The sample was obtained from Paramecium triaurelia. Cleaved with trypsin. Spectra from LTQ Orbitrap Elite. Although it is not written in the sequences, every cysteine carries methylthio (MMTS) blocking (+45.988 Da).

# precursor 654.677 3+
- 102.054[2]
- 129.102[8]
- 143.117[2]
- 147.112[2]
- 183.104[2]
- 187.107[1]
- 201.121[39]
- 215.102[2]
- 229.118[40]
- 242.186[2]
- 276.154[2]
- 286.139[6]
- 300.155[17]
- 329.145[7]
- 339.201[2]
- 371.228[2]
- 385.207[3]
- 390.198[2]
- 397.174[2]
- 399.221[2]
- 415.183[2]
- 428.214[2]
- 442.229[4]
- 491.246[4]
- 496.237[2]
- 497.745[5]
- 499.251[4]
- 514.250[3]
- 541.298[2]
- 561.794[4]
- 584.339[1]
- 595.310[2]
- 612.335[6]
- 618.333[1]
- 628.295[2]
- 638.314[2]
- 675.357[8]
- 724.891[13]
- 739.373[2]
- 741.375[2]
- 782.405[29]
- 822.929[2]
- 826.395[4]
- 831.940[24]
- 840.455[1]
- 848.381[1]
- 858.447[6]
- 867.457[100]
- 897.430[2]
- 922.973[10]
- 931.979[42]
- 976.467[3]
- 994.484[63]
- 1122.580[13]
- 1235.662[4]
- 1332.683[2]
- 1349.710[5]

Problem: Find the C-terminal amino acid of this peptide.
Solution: K, that is, lysine.

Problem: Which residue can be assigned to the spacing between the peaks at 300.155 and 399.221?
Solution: The interval measures 99.066 and matches valine (V), residue mass 99.068.

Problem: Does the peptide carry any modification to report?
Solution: No, nothing to report.

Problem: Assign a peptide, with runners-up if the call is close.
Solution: VEAVDVNLKPASTFTNEK
How sure: 0.99
Other candidates: nothing close

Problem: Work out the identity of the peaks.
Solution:
imm E 102.05
y1-H2O 129.10
y1 147.11
VD-CO internal 187.11
a2 201.12
VD internal 215.10
b2 229.12
LK internal 242.19
y2 276.15
AVD internal 286.14
b3 300.16
DVN internal 329.15
a4 371.23
AVDV internal 385.21
y3 390.20
b4 399.22
EAVD internal 415.18
VDVN internal 428.21
DVNL internal 442.23
y4 491.25
b5-H2O 496.24
y9²⁺ 497.75
b5 514.25
y10²⁺ 561.79
b6-H2O 595.31
b12²⁺ 612.34
y11²⁺ 618.33
y5 638.31
y12²⁺ 675.36
y13²⁺ 724.89
y14²⁺ 782.41
y15-H2O²⁺ 822.93
y7 826.40
y15²⁺ 831.94
y16-H2O²⁺ 858.45
y16²⁺ 867.46
y8 897.43
y17-H2O²⁺ 922.97
y17²⁺ 931.98
y9-H2O 976.47
y9 994.48
y10 1122.58
y11 1235.66
y12-NH3 1332.68
y12 1349.71

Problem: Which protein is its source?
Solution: Uncharacterized protein (POCTA_138.1.T0710179, A0A8S1VPL6, Paramecium octaurelia), residues 211 to 228; number of other genes with the same peptide: 1.

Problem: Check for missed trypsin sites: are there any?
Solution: Zero.

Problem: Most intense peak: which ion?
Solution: m/z 867.457 is due to y16²⁺, that is, the last 16 residues (AVDVNLKPASTFTNEK), charge 2+.

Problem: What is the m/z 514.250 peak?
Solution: You are looking at b5 at m/z 514.250, which corresponds to the first 5 residues (VEAVD), charge 1+.